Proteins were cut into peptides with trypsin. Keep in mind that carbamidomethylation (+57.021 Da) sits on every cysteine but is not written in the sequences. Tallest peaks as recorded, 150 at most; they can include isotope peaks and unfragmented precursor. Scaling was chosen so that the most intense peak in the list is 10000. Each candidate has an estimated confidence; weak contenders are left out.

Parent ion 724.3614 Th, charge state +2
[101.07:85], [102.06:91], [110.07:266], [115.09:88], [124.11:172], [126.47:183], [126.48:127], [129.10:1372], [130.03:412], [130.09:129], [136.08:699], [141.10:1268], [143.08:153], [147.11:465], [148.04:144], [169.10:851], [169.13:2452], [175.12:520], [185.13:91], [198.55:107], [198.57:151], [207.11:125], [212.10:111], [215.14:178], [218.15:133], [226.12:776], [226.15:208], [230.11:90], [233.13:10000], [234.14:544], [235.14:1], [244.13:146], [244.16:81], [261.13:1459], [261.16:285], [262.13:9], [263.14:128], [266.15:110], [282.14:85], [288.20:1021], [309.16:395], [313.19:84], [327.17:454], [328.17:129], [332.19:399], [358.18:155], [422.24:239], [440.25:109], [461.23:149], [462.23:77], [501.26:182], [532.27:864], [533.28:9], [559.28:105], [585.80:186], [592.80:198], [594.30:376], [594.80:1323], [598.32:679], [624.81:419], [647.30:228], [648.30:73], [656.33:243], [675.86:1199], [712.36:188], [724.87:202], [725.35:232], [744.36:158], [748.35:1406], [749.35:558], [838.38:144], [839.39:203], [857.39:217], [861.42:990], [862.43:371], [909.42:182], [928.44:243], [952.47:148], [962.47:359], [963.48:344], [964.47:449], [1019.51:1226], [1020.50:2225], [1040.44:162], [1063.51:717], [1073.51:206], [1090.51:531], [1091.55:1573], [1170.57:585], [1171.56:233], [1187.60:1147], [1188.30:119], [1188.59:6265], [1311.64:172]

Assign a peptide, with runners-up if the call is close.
{"M(ox)LPAGTITDAEANK": 0.99}

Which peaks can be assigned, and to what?
102.06: imm E
129.10: y1-H2O
130.09: y1-NH3
141.10: internal PA-CO
147.11: y1
169.10: internal PA
212.10: internal AGT-H2O
215.14: internal TI
226.12: internal PAG
230.11: internal AGT
233.13: a2
234.14: a2 isotope
244.13: y2-NH3
261.13: b2
261.16: y2
262.13: b2 isotope
327.17: internal PAGT
328.17: internal PAGT isotope
332.19: y3
358.18: b3
422.24: b5-CH4SO
440.25: internal PAGTI
461.23: y4
462.23: y4 isotope
532.27: y5
533.28: y5 isotope
585.80: y12-NH3++
594.30: y12++
647.30: y6
648.30: y6 isotope
748.35: y7
749.35: y7 isotope
861.42: y8
862.43: y8 isotope
962.47: y9
963.48: y9 isotope
1019.51: y10
1073.51: y11-NH3
1170.57: y12-NH3
1187.60: y12

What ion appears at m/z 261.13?
m/z 261.13: b2, the first 2 residues (ML), charge 1+.

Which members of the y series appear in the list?
y1, y2, y3, y4, y5, y6, y7, y8, y9, y10 and y12.

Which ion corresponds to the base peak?
Ion a2 is the peak at m/z 233.13: the first 2 residues (ML), charge 1+, minus CO.

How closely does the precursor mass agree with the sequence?
Expected m/z 724.3585; deviation +4.0 ppm.